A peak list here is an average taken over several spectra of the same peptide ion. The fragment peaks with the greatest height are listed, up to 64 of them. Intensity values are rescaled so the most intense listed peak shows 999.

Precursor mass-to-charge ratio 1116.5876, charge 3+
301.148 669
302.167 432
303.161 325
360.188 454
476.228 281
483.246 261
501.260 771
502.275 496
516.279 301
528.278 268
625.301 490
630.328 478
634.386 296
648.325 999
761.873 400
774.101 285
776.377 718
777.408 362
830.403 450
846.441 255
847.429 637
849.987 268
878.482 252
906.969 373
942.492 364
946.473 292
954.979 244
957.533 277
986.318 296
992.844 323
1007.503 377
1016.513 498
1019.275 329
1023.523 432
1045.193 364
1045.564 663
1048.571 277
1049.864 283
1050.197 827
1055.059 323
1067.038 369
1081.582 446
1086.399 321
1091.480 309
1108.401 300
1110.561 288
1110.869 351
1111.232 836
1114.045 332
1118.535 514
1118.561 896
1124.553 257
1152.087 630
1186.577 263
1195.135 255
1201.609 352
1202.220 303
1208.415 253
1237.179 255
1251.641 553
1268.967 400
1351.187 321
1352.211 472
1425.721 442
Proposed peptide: SITAQFQAVVGISLLEILSSHSSDEVYLGQR
Match probability: 90%
Competing matches: none in contention
Modified residues: none
Formula: C148H239N39O49
Backbone bonds with an ion: 11 of 30
What each peak is:
b6 648.325
y29+++ iso1 1050.197
b5 501.260
b7 776.377
int(TAQ) 301.148
b10 1045.564
b8 847.429
y21++ 1152.087
b6-H2O 630.328
y3 360.188
b8-NH3 830.403
b3 302.167
y18++ 1023.523
y19++ 1067.038
y22++ 1201.609
precursor-NH3+++ 1110.869
b9 946.473
precursor-H2O+++ 1110.561
y29+++ 1049.864
b5-H2O 483.246
y7-H2O 846.441

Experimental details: The origin of the sample is Zea mays. Ions fragmented via CID.